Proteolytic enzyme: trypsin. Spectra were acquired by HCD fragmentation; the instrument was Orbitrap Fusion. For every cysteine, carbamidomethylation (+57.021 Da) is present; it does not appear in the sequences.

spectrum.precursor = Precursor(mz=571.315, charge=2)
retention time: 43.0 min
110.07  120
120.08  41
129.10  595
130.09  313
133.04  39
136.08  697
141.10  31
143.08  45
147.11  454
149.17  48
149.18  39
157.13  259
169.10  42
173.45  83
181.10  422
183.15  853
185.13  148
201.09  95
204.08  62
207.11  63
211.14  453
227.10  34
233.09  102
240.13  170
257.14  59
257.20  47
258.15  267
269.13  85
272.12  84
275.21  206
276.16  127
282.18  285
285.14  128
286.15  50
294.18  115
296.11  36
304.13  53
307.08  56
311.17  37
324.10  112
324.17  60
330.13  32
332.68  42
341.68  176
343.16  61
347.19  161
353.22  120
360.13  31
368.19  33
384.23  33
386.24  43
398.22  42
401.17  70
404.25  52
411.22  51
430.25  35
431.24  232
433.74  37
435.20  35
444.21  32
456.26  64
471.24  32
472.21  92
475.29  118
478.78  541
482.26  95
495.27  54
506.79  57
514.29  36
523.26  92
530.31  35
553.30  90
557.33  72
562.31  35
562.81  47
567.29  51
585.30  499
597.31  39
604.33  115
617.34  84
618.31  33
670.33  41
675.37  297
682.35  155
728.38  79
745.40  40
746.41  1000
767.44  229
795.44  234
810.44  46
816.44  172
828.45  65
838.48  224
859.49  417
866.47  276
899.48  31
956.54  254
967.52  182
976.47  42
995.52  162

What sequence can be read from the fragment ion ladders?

Precursor m/z 571.315, charge 2+, neutral mass 1140.615 Da.

y series | from C-terminus | start H2O + H+ (19.018):
y1 147.11: +128.09 = K
y2 276.16: +129.05 = E
y3 347.19: +71.03 = A
y5 557.33: +210.14 = perhaps L/I + P (order unknown)
Beyond the last y ion, up to the whole peptide (MH+): 584.29 = a gap, left open

Stepping through the b ions from the N-terminus, beginning from a proton (1.007):
b2 286.15: +285.14 = perhaps E + R, or V + W (order unknown)
b4 456.26: +170.11 = perhaps A + V, or G + L/I (order unknown)
b5 585.30: +129.04 = E
b6 682.35: +97.05 = P
b7 795.44: +113.09 = L/I
b8 866.47: +71.03 = A
b9 995.52: +129.05 = E
(MH+ - H2O) less the final b ion: 128.09 = K

Together the steps give <285.14><170.11>EPLAEK, with each open stretch written as its mass. Any L could be I.

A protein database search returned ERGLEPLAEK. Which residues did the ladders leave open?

Gap 285.14 -> ER (285.144)
Gap 170.11 -> GL (170.106)
Calculated mass 1140.614 Da; observed 1140.615 Da.

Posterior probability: 0.99
Explained peaks: y1-H2O at 129.10, b5 at 585.30, y1 at 147.11, y1-NH3 at 130.09, b8 at 866.47, y2-H2O at 258.15, b7 at 795.44, a7 at 767.44, a8 at 838.48, a9 at 967.52, b6^2 at 341.68, b9 at 995.52, y3 at 347.19, b6 at 682.35, y2 at 276.16, b2-NH3 at 269.13, y5 at 557.33, b4 at 456.26, y9^2 at 506.79, b5-H2O at 567.29, internal EPLA at 411.22, b2 at 286.15, parent-H2O^2 isotope at 562.81, b6-H2O^2 at 332.68, b7^2 at 398.22, b8^2 at 433.74, parent-H2O^2 at 562.31
Likely co-fragmented peptide: LAPLAAEAEKK, charge 2, m/z 570.84; its peaks: b2 at 185.13, y2 at 275.21, b3 at 282.18, y3 at 404.25, y4 at 475.29, y5 at 604.33, y6 at 675.37, y7 at 746.41, y8 at 859.49, y9 at 956.54